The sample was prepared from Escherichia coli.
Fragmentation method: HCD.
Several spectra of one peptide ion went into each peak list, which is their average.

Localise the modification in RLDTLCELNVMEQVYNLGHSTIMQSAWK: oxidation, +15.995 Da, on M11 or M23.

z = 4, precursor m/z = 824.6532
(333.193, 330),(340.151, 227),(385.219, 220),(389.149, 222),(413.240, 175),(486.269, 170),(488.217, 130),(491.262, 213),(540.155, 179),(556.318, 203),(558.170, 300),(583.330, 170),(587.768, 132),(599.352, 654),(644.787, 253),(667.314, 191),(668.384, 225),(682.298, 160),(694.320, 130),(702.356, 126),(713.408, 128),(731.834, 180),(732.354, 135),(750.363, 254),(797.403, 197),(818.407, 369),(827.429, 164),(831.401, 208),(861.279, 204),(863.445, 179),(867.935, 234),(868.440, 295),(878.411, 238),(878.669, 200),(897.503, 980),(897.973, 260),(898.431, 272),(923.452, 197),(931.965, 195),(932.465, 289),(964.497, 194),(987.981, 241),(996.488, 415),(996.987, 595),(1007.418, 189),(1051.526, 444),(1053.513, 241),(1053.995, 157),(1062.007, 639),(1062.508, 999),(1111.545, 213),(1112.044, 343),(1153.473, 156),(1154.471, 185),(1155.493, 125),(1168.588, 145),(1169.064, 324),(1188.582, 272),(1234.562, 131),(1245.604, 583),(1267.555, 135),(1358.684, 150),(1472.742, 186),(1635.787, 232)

The site is M11, and the peptide is written RLDTLCELNVM[+15.9949]EQVYNLGHSTIMQSAWK. Take y17 2+ at 996.488, y9 at 1051.526 and y11 at 1245.604: this evidence fits M11 and not M23.

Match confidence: 0.99
Marked peaks: 333.19: y2, 385.22: b3, 486.27: b4, 491.26: y4, 599.35: b5, 702.36: b6, 732.35: y6-H2O, 750.36: y6, 818.41: y14 2+, 831.40: b7, 863.45: y7, 867.94: y15 2+, 868.44: y15 2+ iso1, 923.45: y16-NH3 2+, 931.97: y16 2+, 932.47: y16 2+ iso1, 964.50: y8, 987.98: y17-NH3 2+, 996.49: y17 2+, 996.99: y17 2+ iso1, 1051.53: y9, 1188.58: y10, 1245.60: y11, 1358.68: y12, 1472.74: y13, 1635.79: y14